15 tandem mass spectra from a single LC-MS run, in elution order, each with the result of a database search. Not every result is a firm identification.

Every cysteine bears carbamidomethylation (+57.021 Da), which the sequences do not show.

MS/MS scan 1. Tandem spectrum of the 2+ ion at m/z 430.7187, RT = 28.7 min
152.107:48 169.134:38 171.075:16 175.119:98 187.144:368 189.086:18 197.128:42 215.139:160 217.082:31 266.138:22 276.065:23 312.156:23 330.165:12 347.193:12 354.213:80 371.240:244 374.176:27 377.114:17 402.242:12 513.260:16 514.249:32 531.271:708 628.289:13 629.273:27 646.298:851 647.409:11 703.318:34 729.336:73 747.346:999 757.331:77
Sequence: ITDCPVR - 99%
Peak annotations:
152.107 48 ?
169.134 38 ?
171.075 16 ?
175.119 98 y1
187.144 368 a2
189.086 18 int. TD-CO
197.128 42 b2-H2O
215.139 160 b2
217.082 31 int. TD
266.138 22 y4²⁺
276.065 23 int. DC
312.156 23 b3-H2O
330.165 12 b3
347.193 12 ?
354.213 80 y3-NH3
371.240 244 y3
374.176 27 y6²⁺
377.114 17 int. TDC
402.242 12 ?
513.260 16 y4-H2O
514.249 32 y4-NH3
531.271 708 y4
628.289 13 y5-H2O
629.273 27 y5-NH3
646.298 851 y5
647.409 11 ?
703.318 34 ?
729.336 73 y6-H2O
747.346 999 y6
757.331 77 ?

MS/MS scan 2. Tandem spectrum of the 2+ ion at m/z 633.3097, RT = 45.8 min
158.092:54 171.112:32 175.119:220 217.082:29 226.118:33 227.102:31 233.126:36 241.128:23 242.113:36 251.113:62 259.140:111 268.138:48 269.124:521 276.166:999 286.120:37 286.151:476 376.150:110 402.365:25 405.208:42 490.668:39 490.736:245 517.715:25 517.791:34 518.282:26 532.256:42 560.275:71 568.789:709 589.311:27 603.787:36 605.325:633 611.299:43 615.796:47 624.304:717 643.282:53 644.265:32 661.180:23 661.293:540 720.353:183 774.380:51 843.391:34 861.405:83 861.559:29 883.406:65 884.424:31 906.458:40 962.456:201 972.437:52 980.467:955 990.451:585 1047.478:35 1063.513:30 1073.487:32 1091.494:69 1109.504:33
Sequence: ERPYDISETR - 99%
Peak annotations:
158.092 54 y1-NH3
171.112 32 ?
175.119 220 y1
217.082 29 int. SE
226.118 33 ?
227.102 31 ?
233.126 36 ?
241.128 23 ?
242.113 36 ?
251.113 62 ?
259.140 111 y2-NH3
268.138 48 b2-H2O
269.124 521 b2-NH3
276.166 999 y2
286.120 37 ?
286.151 476 b2
376.150 110 int. PYD
402.365 25 ?
405.208 42 y3
490.668 39 ?
490.736 245 y8²⁺
517.715 25 ?
517.791 34 ?
518.282 26 ?
532.256 42 ?
560.275 71 y9-NH3²⁺
568.789 709 y9²⁺
589.311 27 ?
603.787 36 ?
605.325 633 y5
611.299 43 ?
615.796 47 ?
624.304 717 precursor-H2O²⁺
643.282 53 b5-H2O
644.265 32 b5-NH3
661.180 23 ?
661.293 540 b5
720.353 183 y6
774.380 51 b6
843.391 34 b7-H2O
861.405 83 b7
861.559 29 ?
883.406 65 y7
884.424 31 ?
906.458 40 ?
962.456 201 y8-H2O
972.437 52 b8-H2O
980.467 955 y8
990.451 585 b8
1047.478 35 ?
1063.513 30 ?
1073.487 32 b9-H2O
1091.494 69 b9
1109.504 33 ?

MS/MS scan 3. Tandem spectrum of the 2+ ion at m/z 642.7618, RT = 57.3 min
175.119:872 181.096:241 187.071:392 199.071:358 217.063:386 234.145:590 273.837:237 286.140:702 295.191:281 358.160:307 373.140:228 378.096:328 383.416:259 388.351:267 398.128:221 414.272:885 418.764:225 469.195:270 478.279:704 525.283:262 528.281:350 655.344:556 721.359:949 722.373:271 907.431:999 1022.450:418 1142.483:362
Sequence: M[+15.9949]DDGENEGFVR - 99%
Peak annotations:
175.119 872 y1
181.096 241 ?
187.071 392 ?
199.071 358 b2-CH4SO
217.063 386 ?
234.145 590 ?
273.837 237 ?
286.140 702 ?
295.191 281 ?
358.160 307 ?
373.140 228 ?
378.096 328 b3
383.416 259 ?
388.351 267 ?
398.128 221 ?
414.272 885 ?
418.764 225 ?
469.195 270 ?
478.279 704 y4
525.283 262 ?
528.281 350 ?
655.344 556 ?
721.359 949 y6
722.373 271 ?
907.431 999 y8
1022.450 418 y9
1142.483 362 ?

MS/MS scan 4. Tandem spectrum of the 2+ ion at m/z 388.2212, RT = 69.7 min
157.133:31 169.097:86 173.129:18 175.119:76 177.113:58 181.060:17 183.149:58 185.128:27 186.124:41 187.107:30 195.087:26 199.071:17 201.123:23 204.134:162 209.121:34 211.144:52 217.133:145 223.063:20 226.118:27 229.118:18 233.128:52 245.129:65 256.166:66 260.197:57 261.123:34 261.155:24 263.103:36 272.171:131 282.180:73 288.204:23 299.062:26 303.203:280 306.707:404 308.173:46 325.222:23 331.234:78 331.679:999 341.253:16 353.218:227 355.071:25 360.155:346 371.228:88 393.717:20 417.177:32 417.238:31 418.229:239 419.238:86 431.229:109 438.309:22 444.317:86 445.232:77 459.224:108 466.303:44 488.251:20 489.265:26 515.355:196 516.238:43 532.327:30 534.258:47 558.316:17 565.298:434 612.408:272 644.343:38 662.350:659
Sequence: IPFDVGK - 99%
Peak annotations:
157.133 31 ?
169.097 86 ?
173.129 18 ?
175.119 76 ?
177.113 58 ?
181.060 17 ?
183.149 58 a2
185.128 27 ?
186.124 41 y2-H2O
187.107 30 y2-NH3
195.087 26 ?
199.071 17 ?
201.123 23 ?
204.134 162 y2
209.121 34 ?
211.144 52 b2
217.133 145 int. PF-CO
223.063 20 ?
226.118 27 ?
229.118 18 ?
233.128 52 ?
245.129 65 int. PF
256.166 66 ?
260.197 57 ?
261.123 34 ?
261.155 24 ?
263.103 36 int. FD
272.171 131 ?
282.180 73 ?
288.204 23 ?
299.062 26 ?
303.203 280 y3
306.707 404 ?
308.173 46 ?
325.222 23 ?
331.234 78 ?
331.679 999 y6²⁺
341.253 16 ?
353.218 227 ?
355.071 25 ?
360.155 346 int. PFD
371.228 88 ?
393.717 20 ?
417.177 32 ?
417.238 31 ?
418.229 239 y4
419.238 86 ?
431.229 109 ?
438.309 22 ?
444.317 86 ?
445.232 77 ?
459.224 108 int. PFDV
466.303 44 ?
488.251 20 ?
489.265 26 ?
515.355 196 ?
516.238 43 ?
532.327 30 ?
534.258 47 ?
558.316 17 ?
565.298 434 y5
612.408 272 ?
644.343 38 y6-H2O
662.350 659 y6

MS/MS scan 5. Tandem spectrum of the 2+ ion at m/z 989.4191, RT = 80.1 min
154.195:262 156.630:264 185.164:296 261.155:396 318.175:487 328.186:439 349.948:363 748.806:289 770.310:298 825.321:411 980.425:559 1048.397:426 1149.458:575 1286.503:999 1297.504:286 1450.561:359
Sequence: VLDAEYHTYDECYGGGK via the M+1 peak - 99%
Peak annotations:
154.195 262 ?
156.630 264 ?
185.164 296 a2
261.155 396 y3
318.175 487 y4
328.186 439 b3
349.948 363 ?
748.806 289 b12²⁺
770.310 298 y7
825.321 411 y14²⁺
980.425 559 ?
1048.397 426 y9
1149.458 575 y10
1286.503 999 y11
1297.504 286 ?
1450.561 359 ?

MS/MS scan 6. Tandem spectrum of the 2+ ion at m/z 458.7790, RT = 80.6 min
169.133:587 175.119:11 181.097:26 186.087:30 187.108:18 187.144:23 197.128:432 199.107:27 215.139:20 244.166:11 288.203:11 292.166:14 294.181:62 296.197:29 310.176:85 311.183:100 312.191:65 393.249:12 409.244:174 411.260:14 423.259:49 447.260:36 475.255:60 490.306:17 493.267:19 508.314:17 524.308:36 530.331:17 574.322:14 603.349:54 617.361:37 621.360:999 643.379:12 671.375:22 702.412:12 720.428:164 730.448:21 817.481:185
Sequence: VPVPTLYK - 99%
Peak annotations:
169.133 587 a2
175.119 11 ?
181.097 26 int. PT-H2O
186.087 30 ?
187.108 18 ?
187.144 23 int. TL-CO
197.128 432 b2
199.107 27 int. PT
215.139 20 int. TL
244.166 11 ?
288.203 11 ?
292.166 14 y2-H2O
294.181 62 int. PVP
296.197 29 b3
310.176 85 y2
311.183 100 y5²⁺
312.191 65 int. PTL
393.249 12 b4
409.244 174 y7²⁺
411.260 14 int. VPTL
423.259 49 y3
447.260 36 ?
475.255 60 int. PTLY
490.306 17 ?
493.267 19 ?
508.314 17 int. PVPTL
524.308 36 y4
530.331 17 ?
574.322 14 ?
603.349 54 y5-H2O
617.361 37 ?
621.360 999 y5
643.379 12 ?
671.375 22 int. PVPTLY
702.412 12 y6-H2O
720.428 164 y6
730.448 21 ?
817.481 185 y7

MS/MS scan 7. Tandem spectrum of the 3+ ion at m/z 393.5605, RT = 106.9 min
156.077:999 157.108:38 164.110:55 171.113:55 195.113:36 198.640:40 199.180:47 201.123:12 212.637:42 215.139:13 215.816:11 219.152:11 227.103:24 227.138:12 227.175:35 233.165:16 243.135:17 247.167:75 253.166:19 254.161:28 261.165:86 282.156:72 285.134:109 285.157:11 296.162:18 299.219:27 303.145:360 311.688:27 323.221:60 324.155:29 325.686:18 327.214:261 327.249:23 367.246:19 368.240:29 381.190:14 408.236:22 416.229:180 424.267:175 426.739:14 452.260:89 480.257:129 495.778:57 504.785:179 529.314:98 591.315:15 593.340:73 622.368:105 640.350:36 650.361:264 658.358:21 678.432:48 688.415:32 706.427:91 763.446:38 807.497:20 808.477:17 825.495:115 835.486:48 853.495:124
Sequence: GIRPPELLFH - 99%
Peak annotations:
156.077 999 y1
157.108 38 ?
164.110 55 b3²⁺
171.113 55 b2
195.113 36 int. PP
198.640 40 ?
199.180 47 int. LL-CO
201.123 12 ?
212.637 42 b4²⁺
215.139 13 int. EL-CO
215.816 11 ?
219.152 11 ?
227.103 24 int. PE
227.138 12 ?
227.175 35 int. LL
233.165 16 ?
243.135 17 int. EL
247.167 75 ?
253.166 19 ?
254.161 28 int. RP
261.165 86 b5²⁺
282.156 72 ?
285.134 109 y2-H2O
285.157 11 ?
296.162 18 ?
299.219 27 a3
303.145 360 y2
311.688 27 ?
323.221 60 ?
324.155 29 int. PPE
325.686 18 b6²⁺
327.214 261 b3
327.249 23 ?
367.246 19 int. IRP
368.240 29 ?
381.190 14 ?
408.236 22 ?
416.229 180 y3
424.267 175 b4
426.739 14 y7²⁺
452.260 89 ?
480.257 129 int. RPPE
495.778 57 y8-H2O²⁺
504.785 179 y8²⁺
529.314 98 y4
591.315 15 ?
593.340 73 ?
622.368 105 a6
640.350 36 y5-H2O
650.361 264 b6
658.358 21 y5
678.432 48 ?
688.415 32 ?
706.427 91 ?
763.446 38 b7
807.497 20 ?
808.477 17 ?
825.495 115 ?
835.486 48 ?
853.495 124 ?

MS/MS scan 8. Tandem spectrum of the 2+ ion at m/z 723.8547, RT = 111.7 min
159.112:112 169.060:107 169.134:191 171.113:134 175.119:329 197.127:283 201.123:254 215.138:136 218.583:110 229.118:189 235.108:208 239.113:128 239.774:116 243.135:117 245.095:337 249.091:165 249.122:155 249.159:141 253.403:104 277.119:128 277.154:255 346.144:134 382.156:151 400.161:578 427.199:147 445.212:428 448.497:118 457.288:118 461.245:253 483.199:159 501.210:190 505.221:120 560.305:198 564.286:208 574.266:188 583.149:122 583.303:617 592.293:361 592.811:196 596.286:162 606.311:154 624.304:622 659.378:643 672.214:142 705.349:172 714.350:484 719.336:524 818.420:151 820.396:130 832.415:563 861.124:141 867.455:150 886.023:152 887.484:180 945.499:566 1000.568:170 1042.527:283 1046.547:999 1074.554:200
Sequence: DFHTLIEEAQSR via the M+1 peak - 99%
Peak annotations:
159.112 112 ?
169.060 107 ?
169.134 191 ?
171.113 134 ?
175.119 329 y1
197.127 283 int. TL-H2O
201.123 254 ?
215.138 136 int. TL
218.583 110 ?
229.118 189 ?
235.108 208 a2
239.113 128 int. HT
239.774 116 ?
243.135 117 int. IE
245.095 337 b2-H2O
249.091 165 ?
249.122 155 ?
249.159 141 ?
253.403 104 ?
277.119 128 ?
277.154 255 ?
346.144 134 ?
382.156 151 ?
400.161 578 b3
427.199 147 ?
445.212 428 ?
448.497 118 ?
457.288 118 ?
461.245 253 y4
483.199 159 b4-H2O
501.210 190 b4
505.221 120 ?
560.305 198 ?
564.286 208 ?
574.266 188 ?
583.149 122 ?
583.303 617 y10-H2O²⁺
592.293 361 ?
592.811 196 ?
596.286 162 b5-H2O
606.311 154 ?
624.304 622 ?
659.378 643 ?
672.214 142 ?
705.349 172 ?
714.350 484 precursor-H2O²⁺
719.336 524 y6
818.420 151 ?
820.396 130 ?
832.415 563 y7
861.124 141 ?
867.455 150 ?
886.023 152 ?
887.484 180 ?
945.499 566 y8
1000.568 170 ?
1042.527 283 ?
1046.547 999 y9
1074.554 200 ?

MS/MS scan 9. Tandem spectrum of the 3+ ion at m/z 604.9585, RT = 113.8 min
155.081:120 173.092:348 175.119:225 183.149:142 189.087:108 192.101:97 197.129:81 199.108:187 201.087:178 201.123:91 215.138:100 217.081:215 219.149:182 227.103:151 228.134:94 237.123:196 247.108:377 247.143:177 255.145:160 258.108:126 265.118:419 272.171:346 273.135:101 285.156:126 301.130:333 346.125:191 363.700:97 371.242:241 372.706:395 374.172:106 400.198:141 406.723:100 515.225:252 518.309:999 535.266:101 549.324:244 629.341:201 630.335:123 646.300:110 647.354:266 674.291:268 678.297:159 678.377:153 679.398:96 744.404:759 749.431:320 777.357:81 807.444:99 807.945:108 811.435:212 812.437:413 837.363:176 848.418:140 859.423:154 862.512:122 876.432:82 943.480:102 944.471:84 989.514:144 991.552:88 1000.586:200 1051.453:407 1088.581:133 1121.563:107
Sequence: EYVYHYVDPEFVPR - 99%
Peak annotations:
155.081 120 ?
173.092 348 ?
175.119 225 y1
183.149 142 ?
189.087 108 ?
192.101 97 ?
197.129 81 int. VP
199.108 187 int. PE-CO
201.087 178 ?
201.123 91 ?
215.138 100 ?
217.081 215 ?
219.149 182 int. FV-CO
227.103 151 int. PE
228.134 94 ?
237.123 196 ?
247.108 377 ?
247.143 177 int. FV
255.145 160 y2-NH3
258.108 126 ?
265.118 419 a2
272.171 346 y2
273.135 101 int. YH-CO
285.156 126 ?
301.130 333 int. YH
346.125 191 ?
363.700 97 y6-H2O²⁺
371.242 241 y3
372.706 395 y6²⁺
374.172 106 b3-H2O
400.198 141 int. VYH
406.723 100 ?
515.225 252 int. HYVD
518.309 999 y4
535.266 101 ?
549.324 244 ?
629.341 201 y5-H2O
630.335 123 ?
646.300 110 ?
647.354 266 y5
674.291 268 b5-H2O
678.297 159 ?
678.377 153 ?
679.398 96 ?
744.404 759 y6
749.431 320 ?
777.357 81 ?
807.444 99 ?
807.945 108 ?
811.435 212 ?
812.437 413 ?
837.363 176 b6-H2O
848.418 140 ?
859.423 154 y7
862.512 122 ?
876.432 82 ?
943.480 102 ?
944.471 84 ?
989.514 144 ?
991.552 88 ?
1000.586 200 ?
1051.453 407 b8-H2O
1088.581 133 ?
1121.563 107 y9

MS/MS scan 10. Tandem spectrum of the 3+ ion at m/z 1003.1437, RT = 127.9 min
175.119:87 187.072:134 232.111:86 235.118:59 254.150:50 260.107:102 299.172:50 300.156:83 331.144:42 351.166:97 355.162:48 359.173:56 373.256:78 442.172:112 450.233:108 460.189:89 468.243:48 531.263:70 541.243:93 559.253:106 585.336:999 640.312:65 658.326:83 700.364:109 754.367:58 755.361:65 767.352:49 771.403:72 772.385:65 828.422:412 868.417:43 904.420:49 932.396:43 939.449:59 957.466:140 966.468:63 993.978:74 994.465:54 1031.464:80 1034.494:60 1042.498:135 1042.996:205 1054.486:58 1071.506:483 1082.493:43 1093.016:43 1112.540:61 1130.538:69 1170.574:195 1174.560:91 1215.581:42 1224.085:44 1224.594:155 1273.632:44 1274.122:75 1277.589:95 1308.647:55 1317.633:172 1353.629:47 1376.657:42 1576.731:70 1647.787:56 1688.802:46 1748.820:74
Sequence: EGICVVYTPHTTACVFVNEGADPDVVR via the M+2 peak - 99%
Peak annotations:
175.119 87 y1
187.072 134 b2
232.111 86 int. CV-CO
235.118 59 int. PH
254.150 50 ?
260.107 102 int. CV
299.172 50 ?
300.156 83 b3
331.144 42 int. GIC
351.166 97 ?
355.162 48 ?
359.173 56 int. CVV
373.256 78 y3
442.172 112 b4-H2O
450.233 108 ?
460.189 89 b4
468.243 48 ?
531.263 70 a5
541.243 93 b5-H2O
559.253 106 b5
585.336 999 y5
640.312 65 b6-H2O
658.326 83 b6
700.364 109 y6
754.367 58 y7-NH3
755.361 65 ?
767.352 49 ?
771.403 72 y7
772.385 65 ?
828.422 412 y8
868.417 43 ?
904.420 49 b8-H2O
932.396 43 ?
939.449 59 y9-H2O
957.466 140 y9
966.468 63 ?
993.978 74 y18²⁺
994.465 54 ?
1031.464 80 ?
1034.494 60 ?
1042.498 135 y19²⁺
1042.996 205 y19²⁺ iso1
1054.486 58 y10-NH3
1071.506 483 y10
1082.493 43 ?
1093.016 43 y20²⁺
1112.540 61 ?
1130.538 69 ?
1170.574 195 y11
1174.560 91 y21²⁺
1215.581 42 y22-NH3²⁺
1224.085 44 y22²⁺
1224.594 155 y22²⁺ iso1
1273.632 44 y23²⁺
1274.122 75 ?
1277.589 95 ?
1308.647 55 ?
1317.633 172 y12
1353.629 47 y24²⁺
1376.657 42 ?
1576.731 70 y14
1647.787 56 y15
1688.802 46 b15
1748.820 74 y16

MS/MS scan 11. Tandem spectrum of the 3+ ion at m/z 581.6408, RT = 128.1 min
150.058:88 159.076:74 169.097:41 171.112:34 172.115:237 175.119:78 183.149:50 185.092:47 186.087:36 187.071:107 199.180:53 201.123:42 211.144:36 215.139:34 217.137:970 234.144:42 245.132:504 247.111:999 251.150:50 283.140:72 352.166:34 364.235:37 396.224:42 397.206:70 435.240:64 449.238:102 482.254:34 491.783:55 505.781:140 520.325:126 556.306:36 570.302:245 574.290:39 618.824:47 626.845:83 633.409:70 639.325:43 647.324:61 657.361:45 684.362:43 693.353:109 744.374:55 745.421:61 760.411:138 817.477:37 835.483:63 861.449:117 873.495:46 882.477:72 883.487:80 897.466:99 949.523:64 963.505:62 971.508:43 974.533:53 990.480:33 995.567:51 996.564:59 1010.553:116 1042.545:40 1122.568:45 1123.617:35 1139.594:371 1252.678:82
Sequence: MIIPANINHLHLEPM - 70%
Peak annotations:
150.058 88 y1
159.076 74 ?
169.097 41 ?
171.112 34 ?
172.115 237 ?
175.119 78 ?
183.149 50 ?
185.092 47 ?
186.087 36 ?
187.071 107 ?
199.180 53 ?
201.123 42 ?
211.144 36 ?
215.139 34 ?
217.137 970 a2
234.144 42 ?
245.132 504 b2
247.111 999 y2
251.150 50 ?
283.140 72 int. PAN
352.166 34 ?
364.235 37 int. LHL
396.224 42 int. IPAN
397.206 70 ?
435.240 64 ?
449.238 102 ?
482.254 34 ?
491.783 55 ?
505.781 140 ?
520.325 126 ?
556.306 36 ?
570.302 245 ?
574.290 39 ?
618.824 47 ?
626.845 83 ?
633.409 70 ?
639.325 43 ?
647.324 61 int. PANINH
657.361 45 ?
684.362 43 ?
693.353 109 y12²⁺
744.374 55 ?
745.421 61 ?
760.411 138 ?
817.477 37 ?
835.483 63 ?
861.449 117 ?
873.495 46 ?
882.477 72 ?
883.487 80 ?
897.466 99 ?
949.523 64 ?
963.505 62 ?
971.508 43 ?
974.533 53 ?
990.480 33 y8
995.567 51 ?
996.564 59 ?
1010.553 116 ?
1042.545 40 ?
1122.568 45 ?
1123.617 35 ?
1139.594 371 ?
1252.678 82 ?

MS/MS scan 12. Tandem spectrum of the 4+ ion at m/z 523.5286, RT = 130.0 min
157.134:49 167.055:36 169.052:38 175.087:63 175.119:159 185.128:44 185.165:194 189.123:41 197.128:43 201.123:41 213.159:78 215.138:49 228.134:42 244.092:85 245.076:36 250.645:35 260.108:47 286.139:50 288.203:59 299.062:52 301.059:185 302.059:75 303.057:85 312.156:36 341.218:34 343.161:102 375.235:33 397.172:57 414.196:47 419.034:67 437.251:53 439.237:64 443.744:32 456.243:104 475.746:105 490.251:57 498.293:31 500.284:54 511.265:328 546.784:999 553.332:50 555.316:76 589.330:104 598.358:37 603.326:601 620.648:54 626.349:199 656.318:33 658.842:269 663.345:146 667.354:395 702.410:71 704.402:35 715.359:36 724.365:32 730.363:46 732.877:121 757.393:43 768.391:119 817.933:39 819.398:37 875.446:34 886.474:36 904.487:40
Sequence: LVQDVAMQIAAMRPEYVR via the M+1 peak - 99%
Peak annotations:
157.134 49 int. IA-CO
167.055 36 ?
169.052 38 ?
175.087 63 ?
175.119 159 y1
185.128 44 int. IA
185.165 194 a2
189.123 41 ?
197.128 43 ?
201.123 41 ?
213.159 78 b2
215.138 49 ?
228.134 42 int. VQ
244.092 85 int. QD
245.076 36 ?
250.645 35 ?
260.108 47 int. MQ
286.139 50 int. DVA
288.203 59 ?
299.062 52 ?
301.059 185 ?
302.059 75 ?
303.057 85 ?
312.156 36 ?
341.218 34 b3
343.161 102 int. VQD
375.235 33 ?
397.172 57 ?
414.196 47 int. QDVA
419.034 67 ?
437.251 53 y3
439.237 64 ?
443.744 32 ?
456.243 104 b4
475.746 105 y7²⁺
490.251 57 ?
498.293 31 ?
500.284 54 ?
511.265 328 y8²⁺
546.784 999 y9²⁺
553.332 50 ?
555.316 76 b5
589.330 104 ?
598.358 37 a6
603.326 601 y10²⁺
620.648 54 ?
626.349 199 b6
656.318 33 ?
658.842 269 y11-NH3²⁺
663.345 146 y5
667.354 395 y11²⁺
702.410 71 ?
704.402 35 ?
715.359 36 ?
724.365 32 y12-NH3²⁺
730.363 46 ?
732.877 121 y12²⁺
757.393 43 b7
768.391 119 y13²⁺
817.933 39 y14²⁺
819.398 37 ?
875.446 34 y15²⁺
886.474 36 ?
904.487 40 ?

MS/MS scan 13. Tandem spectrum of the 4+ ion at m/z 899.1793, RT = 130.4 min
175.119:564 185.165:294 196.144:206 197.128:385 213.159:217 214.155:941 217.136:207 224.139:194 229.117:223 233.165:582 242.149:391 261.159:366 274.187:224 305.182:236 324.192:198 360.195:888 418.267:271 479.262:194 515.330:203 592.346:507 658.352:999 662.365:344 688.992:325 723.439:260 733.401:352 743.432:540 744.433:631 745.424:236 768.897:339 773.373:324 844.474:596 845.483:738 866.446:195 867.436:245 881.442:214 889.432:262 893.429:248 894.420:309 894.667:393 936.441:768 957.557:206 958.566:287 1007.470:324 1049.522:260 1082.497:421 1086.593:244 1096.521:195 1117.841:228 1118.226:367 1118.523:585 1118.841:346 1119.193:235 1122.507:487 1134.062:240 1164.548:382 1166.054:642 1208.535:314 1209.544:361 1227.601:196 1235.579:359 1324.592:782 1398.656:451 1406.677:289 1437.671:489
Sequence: QIVEEEKENYPDVELEHLYIDNCAM[+15.9949]QLVR via the M+1 peak - 90%
Peak annotations:
175.119 564 y1
185.165 294 ?
196.144 206 ?
197.128 385 ?
213.159 217 ?
214.155 941 a2
217.136 207 ?
224.139 194 b2-H2O
229.117 223 ?
233.165 582 ?
242.149 391 b2
261.159 366 ?
274.187 224 y2
305.182 236 ?
324.192 198 b3-NH3
360.195 888 ?
418.267 271 ?
479.262 194 ?
515.330 203 y4
592.346 507 ?
658.352 999 ?
662.365 344 y5
688.992 325 ?
723.439 260 ?
733.401 352 y6
743.432 540 ?
744.433 631 ?
745.424 236 ?
768.897 339 ?
773.373 324 ?
844.474 596 ?
845.483 738 ?
866.446 195 ?
867.436 245 ?
881.442 214 ?
889.432 262 y14²⁺
893.429 248 y7
894.420 309 precursor-H2O⁴⁺
894.667 393 precursor-NH3⁴⁺
936.441 768 ?
957.557 206 ?
958.566 287 ?
1007.470 324 y8
1049.522 260 ?
1082.497 421 b9-NH3
1086.593 244 ?
1096.521 195 ?
1117.841 228 y27³⁺
1118.226 367 ?
1118.523 585 ?
1118.841 346 ?
1119.193 235 ?
1122.507 487 y9
1134.062 240 y19-CH4SO²⁺
1164.548 382 ?
1166.054 642 y19²⁺
1208.535 314 ?
1209.544 361 ?
1227.601 196 b20-NH3²⁺
1235.579 359 y10
1324.592 782 ?
1398.656 451 y11
1406.677 289 ?
1437.671 489 ?

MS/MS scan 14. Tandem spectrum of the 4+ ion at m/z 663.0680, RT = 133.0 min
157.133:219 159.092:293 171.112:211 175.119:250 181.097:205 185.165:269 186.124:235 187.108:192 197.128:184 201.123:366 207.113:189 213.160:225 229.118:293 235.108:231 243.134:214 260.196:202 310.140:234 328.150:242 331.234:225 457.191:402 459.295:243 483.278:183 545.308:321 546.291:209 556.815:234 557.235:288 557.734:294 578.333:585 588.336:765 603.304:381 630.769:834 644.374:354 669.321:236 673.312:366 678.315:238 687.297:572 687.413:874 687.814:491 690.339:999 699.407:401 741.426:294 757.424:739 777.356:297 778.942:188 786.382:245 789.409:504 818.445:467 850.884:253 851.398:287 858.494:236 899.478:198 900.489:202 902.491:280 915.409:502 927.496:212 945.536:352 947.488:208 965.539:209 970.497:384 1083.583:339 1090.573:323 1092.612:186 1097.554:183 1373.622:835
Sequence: DTMELDRHDFIPTEEMVEQAIK via the M+2 peak - 90%
Peak annotations:
157.133 219 ?
159.092 293 ?
171.112 211 ?
175.119 250 ?
181.097 205 ?
185.165 269 ?
186.124 235 ?
187.108 192 ?
197.128 184 ?
201.123 366 ?
207.113 189 ?
213.160 225 ?
229.118 293 ?
235.108 231 ?
243.134 214 ?
260.196 202 y2
310.140 234 int. PTE-H2O
328.150 242 int. PTE
331.234 225 y3
457.191 402 int. PTEE
459.295 243 y4
483.278 183 ?
545.308 321 ?
546.291 209 ?
556.815 234 ?
557.235 288 b9²⁺
557.734 294 b9²⁺ iso1
578.333 585 ?
588.336 765 y5
603.304 381 ?
630.769 834 b10²⁺
644.374 354 ?
669.321 236 ?
673.312 366 ?
678.315 238 ?
687.297 572 ?
687.413 874 ?
687.814 491 ?
690.339 999 ?
699.407 401 ?
741.426 294 ?
757.424 739 ?
777.356 297 b13-H2O²⁺
778.942 188 ?
786.382 245 ?
789.409 504 ?
818.445 467 y7
850.884 253 b14²⁺
851.398 287 ?
858.494 236 ?
899.478 198 ?
900.489 202 ?
902.491 280 ?
915.409 502 b15²⁺
927.496 212 ?
945.536 352 ?
947.488 208 y8
965.539 209 ?
970.497 384 ?
1083.583 339 ?
1090.573 323 ?
1092.612 186 ?
1097.554 183 ?
1373.622 835 b11

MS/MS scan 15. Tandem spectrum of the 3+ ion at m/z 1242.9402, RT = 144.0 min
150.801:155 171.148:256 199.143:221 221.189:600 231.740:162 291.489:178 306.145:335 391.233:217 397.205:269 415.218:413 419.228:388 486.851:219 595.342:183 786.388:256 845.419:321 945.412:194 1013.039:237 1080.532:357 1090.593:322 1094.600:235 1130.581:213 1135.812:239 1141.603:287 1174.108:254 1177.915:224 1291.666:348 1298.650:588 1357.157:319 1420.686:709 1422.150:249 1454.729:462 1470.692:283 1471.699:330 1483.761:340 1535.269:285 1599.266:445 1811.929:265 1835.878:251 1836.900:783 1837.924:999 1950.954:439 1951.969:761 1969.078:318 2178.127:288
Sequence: VVSEIEEVEEAYCYLVSQ[+0.9840]IGKPINEPQVCDVK via the M+2 peak - 90%
Peak annotations:
150.801 155 ?
171.148 256 a2
199.143 221 b2
221.189 600 ?
231.740 162 ?
291.489 178 ?
306.145 335 ?
391.233 217 ?
397.205 269 b4-H2O
415.218 413 b4
419.228 388 ?
486.851 219 ?
595.342 183 ?
786.388 256 b7
845.419 321 y7
945.412 194 ?
1013.039 237 y18²⁺
1080.532 357 ?
1090.593 322 ?
1094.600 235 ?
1130.581 213 ?
1135.812 239 ?
1141.603 287 ?
1174.108 254 ?
1177.915 224 ?
1291.666 348 ?
1298.650 588 y11
1357.157 319 ?
1420.686 709 y24²⁺
1422.150 249 ?
1454.729 462 ?
1470.692 283 ?
1471.699 330 ?
1483.761 340 y13
1535.269 285 ?
1599.266 445 y27²⁺
1811.929 265 ?
1835.878 251 ?
1836.900 783 ?
1837.924 999 ?
1950.954 439 ?
1951.969 761 ?
1969.078 318 ?
2178.127 288 ?

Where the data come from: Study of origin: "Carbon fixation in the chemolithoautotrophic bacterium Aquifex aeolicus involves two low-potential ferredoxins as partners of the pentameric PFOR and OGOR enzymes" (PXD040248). Taxonomy: Aquifex aeolicus. The protease used was trypsin. Run on Q Exactive, fragmented with HCD.